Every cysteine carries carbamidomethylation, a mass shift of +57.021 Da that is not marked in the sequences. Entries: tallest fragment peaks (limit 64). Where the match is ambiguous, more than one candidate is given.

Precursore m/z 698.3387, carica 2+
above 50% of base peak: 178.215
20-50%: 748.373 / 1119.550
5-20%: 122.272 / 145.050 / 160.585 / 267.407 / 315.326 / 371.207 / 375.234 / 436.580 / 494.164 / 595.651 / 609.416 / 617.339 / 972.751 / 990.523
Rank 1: EFEK[GG]MNQSLR
Probability correct: 99%
Chemical formula: C58H94N18O20S
Calculated monoisotopic mass: 1394.6612 Da
Intensity explained: 30%
Cleavages seen: 5 of 9
Source protein: DNA mismatch repair protein Msh6 (MSH6, P52701)
Position in protein: 1322-1331
Species: Homo sapiens
Measured neutral mass: 1394.663 Da
Marked peaks: 748.373: y6, 1119.550: y8, 617.339: y5, 990.523: y7, 375.234: y3

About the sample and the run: This one is from Homo sapiens. The sample: strain: HEK293T; material: cells; genotype: mysterin RING finger mutant (H4014N) overexpression; extract: K-ε-GG ubiquitin remnant peptide enrichment. Protein cleavage by trypsin. Setup: Orbitrap Fusion Lumos, HCD.